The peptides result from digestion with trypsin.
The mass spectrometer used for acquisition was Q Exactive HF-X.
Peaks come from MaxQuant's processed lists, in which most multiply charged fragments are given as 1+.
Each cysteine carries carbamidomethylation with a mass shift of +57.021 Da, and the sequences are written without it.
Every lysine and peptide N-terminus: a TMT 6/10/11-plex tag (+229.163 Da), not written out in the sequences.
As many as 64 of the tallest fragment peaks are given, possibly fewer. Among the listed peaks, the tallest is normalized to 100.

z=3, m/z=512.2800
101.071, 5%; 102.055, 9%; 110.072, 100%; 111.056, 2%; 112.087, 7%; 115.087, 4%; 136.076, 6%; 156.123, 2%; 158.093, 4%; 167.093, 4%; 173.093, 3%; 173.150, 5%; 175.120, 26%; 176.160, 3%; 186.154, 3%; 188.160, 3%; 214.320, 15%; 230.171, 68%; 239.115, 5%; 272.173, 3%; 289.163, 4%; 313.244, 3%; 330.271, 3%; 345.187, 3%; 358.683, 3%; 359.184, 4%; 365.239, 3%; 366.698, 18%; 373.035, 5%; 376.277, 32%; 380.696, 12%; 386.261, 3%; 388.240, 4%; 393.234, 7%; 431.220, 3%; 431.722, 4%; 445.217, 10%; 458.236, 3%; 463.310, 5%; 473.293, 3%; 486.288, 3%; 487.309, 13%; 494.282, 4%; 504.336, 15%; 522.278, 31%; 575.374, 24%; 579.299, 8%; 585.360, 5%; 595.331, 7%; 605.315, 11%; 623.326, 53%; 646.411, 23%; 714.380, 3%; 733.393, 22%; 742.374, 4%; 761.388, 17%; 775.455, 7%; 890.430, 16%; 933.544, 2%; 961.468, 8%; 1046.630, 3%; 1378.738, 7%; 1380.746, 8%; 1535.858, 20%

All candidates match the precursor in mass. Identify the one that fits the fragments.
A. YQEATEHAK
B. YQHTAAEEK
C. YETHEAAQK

C fits best. Series b and y, matched ions: 2 for A, 2 for B and 10 for C.

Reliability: 0.99
Matched peaks: 376.277 y1+ | 504.336 y2+ | 575.374 y3+ | 646.411 y4+ | 775.455 y5+ | 393.234 b1+ | 522.278 b2+ | 623.326 b3+ | 380.696 b4++ | 445.217 b5++ | 487.309 y2-NH3+ | 605.315 b3-H2O+ | 742.374 b4-H2O+ | 365.239 a1+ | 494.282 a2+ | 595.331 a3+ | 239.115 internal-TH | 101.071 imm Q | 102.055 imm E | 110.072 imm H | 136.076 imm Y | 230.171 cleaved tag